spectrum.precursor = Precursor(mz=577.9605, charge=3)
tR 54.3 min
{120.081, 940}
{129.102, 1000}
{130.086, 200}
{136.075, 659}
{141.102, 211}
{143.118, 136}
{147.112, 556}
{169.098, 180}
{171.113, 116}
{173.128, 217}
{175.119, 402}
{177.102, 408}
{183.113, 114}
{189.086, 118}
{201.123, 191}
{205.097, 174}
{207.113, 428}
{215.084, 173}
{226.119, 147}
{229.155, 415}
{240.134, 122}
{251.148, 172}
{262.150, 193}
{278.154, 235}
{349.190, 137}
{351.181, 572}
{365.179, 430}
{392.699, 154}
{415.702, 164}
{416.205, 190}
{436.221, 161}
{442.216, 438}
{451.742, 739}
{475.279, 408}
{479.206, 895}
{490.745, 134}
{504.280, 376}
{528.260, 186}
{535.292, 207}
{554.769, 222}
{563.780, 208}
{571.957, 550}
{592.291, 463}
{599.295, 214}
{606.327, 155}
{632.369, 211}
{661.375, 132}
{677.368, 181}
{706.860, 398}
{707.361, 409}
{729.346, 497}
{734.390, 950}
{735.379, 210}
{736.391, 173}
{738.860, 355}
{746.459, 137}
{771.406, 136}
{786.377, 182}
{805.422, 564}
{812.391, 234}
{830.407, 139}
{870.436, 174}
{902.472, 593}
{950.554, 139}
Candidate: TEFTLRGFSSAKEMK
Est. probability: 0.90
Close rivals: none
Mods: none | Calculated monoisotopic mass: 1730.8662 Da | Matched intensity: 32% | Cleavages seen: 7 of 14 | From protein: Matrilin-2 (Matn2, O08746) | Protein positions: 705-719 | Species: Mus musculus | Measured neutral mass: 1730.860 Da
Peak labels: {"120.081": "imm. F", "129.102": "y1-H2O", "130.086": "y1-NH3", "147.112": "y1", "278.154": "y2", "479.206": "b4", "535.292": "y4", "554.769": "b10-H2O²⁺", "563.780": "b10²⁺", "571.957": "parent-H2O³⁺", "592.291": "b5", "599.295": "b11²⁺", "606.327": "y5", "805.422": "b7"}

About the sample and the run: The study covers Homo sapiens and Mus musculus. The sample: material: fetal cortex; time: third trimester; extract: postsynaptic density fraction. The digesting enzyme was trypsin. Data were collected with HCD fragmentation on Q Exactive.